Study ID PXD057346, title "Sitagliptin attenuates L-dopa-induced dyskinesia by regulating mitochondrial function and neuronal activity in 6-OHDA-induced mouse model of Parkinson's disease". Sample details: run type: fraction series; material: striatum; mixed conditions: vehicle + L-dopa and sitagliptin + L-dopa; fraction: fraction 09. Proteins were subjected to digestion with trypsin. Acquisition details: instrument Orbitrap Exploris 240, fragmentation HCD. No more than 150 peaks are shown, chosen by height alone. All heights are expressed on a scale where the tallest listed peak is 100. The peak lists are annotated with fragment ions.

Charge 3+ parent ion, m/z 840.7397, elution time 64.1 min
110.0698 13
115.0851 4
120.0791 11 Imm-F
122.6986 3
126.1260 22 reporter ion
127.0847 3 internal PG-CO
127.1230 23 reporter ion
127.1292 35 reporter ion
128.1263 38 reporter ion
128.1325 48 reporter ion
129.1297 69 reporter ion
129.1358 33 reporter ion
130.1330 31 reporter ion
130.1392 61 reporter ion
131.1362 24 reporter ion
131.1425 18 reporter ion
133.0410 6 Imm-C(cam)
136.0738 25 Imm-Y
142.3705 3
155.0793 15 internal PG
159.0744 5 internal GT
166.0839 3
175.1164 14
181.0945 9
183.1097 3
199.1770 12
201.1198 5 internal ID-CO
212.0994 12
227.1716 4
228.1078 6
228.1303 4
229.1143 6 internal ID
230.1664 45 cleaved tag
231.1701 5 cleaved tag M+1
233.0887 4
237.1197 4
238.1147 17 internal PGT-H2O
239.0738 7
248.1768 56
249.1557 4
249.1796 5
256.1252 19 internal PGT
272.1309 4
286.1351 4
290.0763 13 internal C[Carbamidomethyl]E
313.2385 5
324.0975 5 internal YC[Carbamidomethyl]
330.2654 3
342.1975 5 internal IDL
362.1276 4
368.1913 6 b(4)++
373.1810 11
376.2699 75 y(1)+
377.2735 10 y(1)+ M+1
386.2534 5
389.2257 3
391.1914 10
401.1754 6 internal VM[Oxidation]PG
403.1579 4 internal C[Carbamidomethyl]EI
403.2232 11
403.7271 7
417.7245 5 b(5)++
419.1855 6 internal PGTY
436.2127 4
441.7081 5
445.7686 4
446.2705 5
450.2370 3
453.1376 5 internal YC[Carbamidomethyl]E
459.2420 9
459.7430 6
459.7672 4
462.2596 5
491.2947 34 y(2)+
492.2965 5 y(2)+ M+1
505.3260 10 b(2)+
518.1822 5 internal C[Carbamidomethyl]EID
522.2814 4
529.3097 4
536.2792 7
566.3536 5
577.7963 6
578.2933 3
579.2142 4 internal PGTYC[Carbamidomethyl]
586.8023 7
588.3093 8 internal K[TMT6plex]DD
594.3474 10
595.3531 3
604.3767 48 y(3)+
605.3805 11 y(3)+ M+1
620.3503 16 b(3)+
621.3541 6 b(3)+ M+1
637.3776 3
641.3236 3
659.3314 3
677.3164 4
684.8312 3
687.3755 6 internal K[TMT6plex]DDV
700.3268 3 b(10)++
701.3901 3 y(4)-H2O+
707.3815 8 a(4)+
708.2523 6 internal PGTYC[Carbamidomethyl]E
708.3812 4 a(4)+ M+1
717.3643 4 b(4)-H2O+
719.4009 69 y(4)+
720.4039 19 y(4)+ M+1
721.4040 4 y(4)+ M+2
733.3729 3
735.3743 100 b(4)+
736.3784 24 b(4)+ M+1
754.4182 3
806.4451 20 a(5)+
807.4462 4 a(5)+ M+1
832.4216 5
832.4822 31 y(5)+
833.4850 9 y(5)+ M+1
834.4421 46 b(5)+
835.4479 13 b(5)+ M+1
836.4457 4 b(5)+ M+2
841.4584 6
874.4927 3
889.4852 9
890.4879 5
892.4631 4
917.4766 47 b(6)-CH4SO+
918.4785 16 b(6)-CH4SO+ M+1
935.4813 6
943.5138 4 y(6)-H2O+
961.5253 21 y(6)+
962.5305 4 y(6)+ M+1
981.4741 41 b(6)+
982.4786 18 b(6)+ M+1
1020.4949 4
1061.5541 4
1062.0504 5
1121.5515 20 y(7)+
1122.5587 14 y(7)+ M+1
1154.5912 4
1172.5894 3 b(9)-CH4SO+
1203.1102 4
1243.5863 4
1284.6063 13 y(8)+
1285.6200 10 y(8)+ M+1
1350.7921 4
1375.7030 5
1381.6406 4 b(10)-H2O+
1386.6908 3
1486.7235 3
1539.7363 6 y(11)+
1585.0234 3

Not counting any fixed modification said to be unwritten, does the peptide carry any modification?
Yes, the peptide is modified: a TMT 6/10/11-plex tag on K2, oxidation on M6, carbamidomethylation on C11 and a TMT 6/10/11-plex tag on K17.

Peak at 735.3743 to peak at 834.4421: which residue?
The gap is 99.0678, which matches valine (V), residue mass 99.0684.

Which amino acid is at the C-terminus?
That is lysine (K).

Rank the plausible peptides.
FK[TMT6plex]DDVM[Oxidation]PGTYC[Carbamidomethyl]EIDLDK[TMT6plex]
Confidence in the match: 99%

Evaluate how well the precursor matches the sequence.
The theoretical value, m/z 840.7516, yields a relative error of -14.1 ppm.

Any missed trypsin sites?
The sequence shows 1: after K2.

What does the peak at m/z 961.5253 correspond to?
Peak at m/z 961.5253, assigned y(6)+: the last 6 residues (EIDLDK), charge 1+.